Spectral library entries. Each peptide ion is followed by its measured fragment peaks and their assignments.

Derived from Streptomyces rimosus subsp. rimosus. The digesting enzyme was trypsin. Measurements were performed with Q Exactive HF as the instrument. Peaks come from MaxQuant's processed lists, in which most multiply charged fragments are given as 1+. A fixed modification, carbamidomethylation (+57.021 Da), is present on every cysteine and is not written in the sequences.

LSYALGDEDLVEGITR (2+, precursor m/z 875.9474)
136.076 : 41.0 "imm Y" / 157.134 : 2.6 "internal AL-CO" /
173.129 : 2.5 "a2" / 175.120 : 4.8 "y1" /
183.150 : 2.1 / 185.129 : 3.1 "internal AL" /
201.124 : 5.4 "b2" / 207.113 : 3.7 "internal YA-CO" /
213.160 : 2.2 "internal LV" / 223.108 : 2.8 "internal SY-CO" /
235.108 : 8.6 "internal YA" / 251.103 : 5.9 "internal SY" /
272.178 : 4.3 / 276.168 : 5.0 "y2" /
304.130 : 2.7 "internal SYA-H2O" / 322.140 : 18.6 "internal SYA" /
346.177 : 22.2 "b3-H2O" / 348.194 : 1.9 "internal YAL" /
364.188 : 12.7 "b3" / 390.204 : 1.8 /
407.230 : 7.6 "a4" / 417.215 : 5.4 "b4-H2O" /
435.225 : 17.2 "b4" / 446.273 : 15.8 "y4" /
503.293 : 2.4 / 520.314 : 2.8 /
530.212 : 2.4 / 575.316 : 13.9 "y5" /
674.383 : 10.8 "y6" / 787.469 : 18.1 "y7" /
902.496 : 12.4 "y8" / 1013.523 : 3.1 "y9-H2O" /
1031.541 : 13.3 "y9" / 1032.530 : 5.3 /
1146.566 : 18.1 "y10" / 1185.582 : 2.3 "y11-H2O" /
1203.588 : 100.0 "y11" / 1316.673 : 44.3 "y12" /
1387.710 : 20.8 "y13" / 1550.772 : 2.1 "y14"
Reliability: 0.99

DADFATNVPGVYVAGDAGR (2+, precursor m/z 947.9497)
175.120 : 4.9 "y1" / 187.072 : 2.6 "b2" /
216.099 : 2.2 "internal TN" / 235.108 : 1.8 "internal DF-CO" /
263.104 : 1.5 "internal DF" / 302.099 : 10.0 "b3" /
303.178 : 9.7 "y3" / 334.141 : 2.5 "internal ADF" /
421.174 : 1.6 "a4" / 449.167 : 4.2 "b4" /
475.237 : 1.8 / 506.276 : 2.2 /
520.205 : 5.1 "b5" / 530.259 : 2.0 /
533.277 : 2.1 / 546.266 : 4.1 "y6" /
603.243 : 3.3 "b6-H2O" / 621.250 : 2.1 "b6" /
645.340 : 2.3 "y7" / 700.257 : 1.7 /
717.284 : 2.5 "b7-H2O" / 729.398 : 1.8 /
799.326 : 1.6 / 808.397 : 6.5 "y8" /
816.357 : 2.1 "b8-H2O" / 817.342 : 1.6 "b8-NH3" /
834.366 : 8.1 "b8" / 844.416 : 1.7 /
964.489 : 2.9 "y10" / 1034.547 : 1.7 /
1044.515 : 2.2 "y11-NH3" / 1061.541 : 100.0 "y11" /
1085.558 : 1.5 / 1160.612 : 8.2 "y12" /
1189.524 : 1.8 / 1274.653 : 9.5 "y13" /
1375.698 : 11.6 "y14" / 1446.738 : 5.0 "y15" /
1488.728 : 1.6 / 2145.010 : 2.7
Reliability: 0.99

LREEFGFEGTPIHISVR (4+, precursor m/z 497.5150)
158.092 : 5.6 "y1-NH3" / 165.077 : 5.4 /
169.097 : 4.7 / 175.120 : 29.3 "y1" /
177.102 : 8.6 "internal FG-CO" / 183.150 : 13.0 "internal PI-CO" /
185.164 : 5.4 / 191.092 : 11.3 /
193.096 : 5.5 / 197.129 : 5.9 /
201.123 : 5.5 "internal IS" / 205.097 : 5.8 "internal FG" /
211.145 : 4.6 "internal PI" / 213.087 : 5.6 /
225.196 : 4.7 / 226.118 : 10.5 /
227.139 : 8.6 / 251.150 : 5.4 "internal IH" /
253.094 : 5.4 / 253.192 : 6.8 /
361.220 : 9.3 "y3" / 367.236 : 5.2 /
368.193 : 9.8 / 474.305 : 14.1 "y4" /
480.236 : 4.7 / 481.283 : 11.5 "y9-H2O²⁺" /
500.286 : 5.6 "a4" / 528.281 : 15.9 "b4" /
611.363 : 51.9 "y5" / 647.353 : 10.2 /
704.369 : 6.2 / 724.450 : 7.8 "y6" /
732.370 : 47.1 "b6" / 821.503 : 53.8 "y7" /
851.443 : 7.9 "a7" / 879.439 : 5.6 "b7" /
993.469 : 12.4 / 993.601 : 43.7 /
995.508 : 100.0 / 1090.609 : 12.3 "y10-H2O"
Reliability: 0.99

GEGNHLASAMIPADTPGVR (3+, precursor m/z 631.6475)
136.076 : 2.7 / 141.103 : 7.5 "internal PA-CO" /
169.098 : 8.0 "internal PA" / 175.120 : 8.2 "y1" /
185.166 : 4.2 / 212.104 : 4.7 /
213.161 : 6.5 / 284.125 : 5.4 "internal PAD" /
310.140 : 5.0 / 342.204 : 6.3 /
381.178 : 8.8 / 411.236 : 5.3 "y4-NH3" /
428.263 : 9.4 "y4" / 485.285 : 3.3 /
529.311 : 23.7 "y5" / 580.289 : 2.9 "a6" /
608.281 : 5.7 "b6" / 644.339 : 16.7 "y6" /
657.406 : 4.1 / 679.318 : 5.6 "b7" /
698.385 : 5.5 / 715.376 : 16.7 "y7" /
769.421 : 14.5 / 786.455 : 5.2 /
794.412 : 4.3 "y8-H2O" / 794.419 : 2.9 /
812.429 : 100.0 "y8" / 819.374 : 10.9 "b9-H2O" /
837.386 : 22.5 "b9" / 882.506 : 4.3 /
887.496 : 6.2 / 892.428 : 5.8 /
940.428 : 3.4 "a10" / 950.425 : 2.7 "b10-H2O" /
952.490 : 3.3 / 963.528 : 13.5 /
968.427 : 32.4 "b10" / 1050.601 : 4.5 /
1073.560 : 3.1 / 1081.509 : 6.6 "b11"
Reliability: 0.99